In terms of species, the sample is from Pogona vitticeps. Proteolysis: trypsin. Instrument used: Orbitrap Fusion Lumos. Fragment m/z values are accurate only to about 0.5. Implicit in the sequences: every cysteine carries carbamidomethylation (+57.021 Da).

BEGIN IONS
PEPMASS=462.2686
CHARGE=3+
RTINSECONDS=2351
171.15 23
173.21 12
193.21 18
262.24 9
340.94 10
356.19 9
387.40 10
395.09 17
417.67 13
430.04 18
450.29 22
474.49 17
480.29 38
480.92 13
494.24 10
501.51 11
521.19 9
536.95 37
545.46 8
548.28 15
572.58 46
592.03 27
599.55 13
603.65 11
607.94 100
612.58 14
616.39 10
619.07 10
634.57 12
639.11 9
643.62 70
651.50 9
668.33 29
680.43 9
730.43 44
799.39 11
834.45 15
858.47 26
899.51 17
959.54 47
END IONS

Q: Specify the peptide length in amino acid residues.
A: 13 residues.

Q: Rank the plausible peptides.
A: VAAAITKNNDLVR, 99%

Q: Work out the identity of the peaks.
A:
y11^2: 607.94
y12^2: 643.62
y8: 959.54
y10^2: 572.58
y6: 730.43
y8^2: 480.29
y9^2: 536.95
y7: 858.47
b2: 171.15
y7^2: 430.04
y12-18^2: 634.57
y5: 616.39
y3: 387.40

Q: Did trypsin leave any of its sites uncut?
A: 1 skipped, after K7.

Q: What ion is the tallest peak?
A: The peak at m/z 607.94 is assigned to y11^2, which represents the last 11 residues (AAITKNNDLVR), charge 2+.